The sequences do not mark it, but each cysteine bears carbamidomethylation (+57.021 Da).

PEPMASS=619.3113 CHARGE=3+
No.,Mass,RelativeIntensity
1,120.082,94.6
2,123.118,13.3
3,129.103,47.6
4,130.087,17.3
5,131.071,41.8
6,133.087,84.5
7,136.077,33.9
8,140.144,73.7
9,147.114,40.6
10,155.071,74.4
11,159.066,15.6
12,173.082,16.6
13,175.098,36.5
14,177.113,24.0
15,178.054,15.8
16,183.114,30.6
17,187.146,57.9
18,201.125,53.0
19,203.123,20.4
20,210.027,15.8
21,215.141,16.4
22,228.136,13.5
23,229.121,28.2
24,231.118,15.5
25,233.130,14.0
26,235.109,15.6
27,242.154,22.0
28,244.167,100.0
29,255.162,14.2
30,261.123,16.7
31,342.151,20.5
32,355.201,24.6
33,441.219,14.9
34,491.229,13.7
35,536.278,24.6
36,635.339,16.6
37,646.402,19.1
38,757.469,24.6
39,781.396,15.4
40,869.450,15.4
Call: EVMVLNATESFVYEPK
Confidence: 90%
Also possible: nothing close
Monoisotopic mass: 1854.9074 Da
Share of listed intensity explained: 42%
Bond coverage: 6 of 15
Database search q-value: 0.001
Observed mass: 1854.912 Da
Fragment ions: 120.08 (Imm-F), 129.10 (y1-H2O+), 130.09 (y1-NH3+), 136.08 (Imm-Y), 147.11 (y1+), 201.13 (a2+), 229.12 (b2+), 244.17 (y2+), 342.15 (b3-H2O+), 355.20 (y3-H2O+), 441.22 (b4-H2O+), 536.28 (y4+), 635.34 (y5+), 869.45 (y7+)

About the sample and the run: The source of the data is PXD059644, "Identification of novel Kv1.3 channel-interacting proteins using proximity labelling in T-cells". Sample: Homo sapiens. Sample details: strain: Jurkat clone E6-1; material: cells; medium: RPMI-1640 with 10% FBS. Enzyme used for proteolysis: trypsin. Instrument used: Q Exactive. Fragment m/z values are singly charged equivalents where a charge could be assigned, and as recorded otherwise.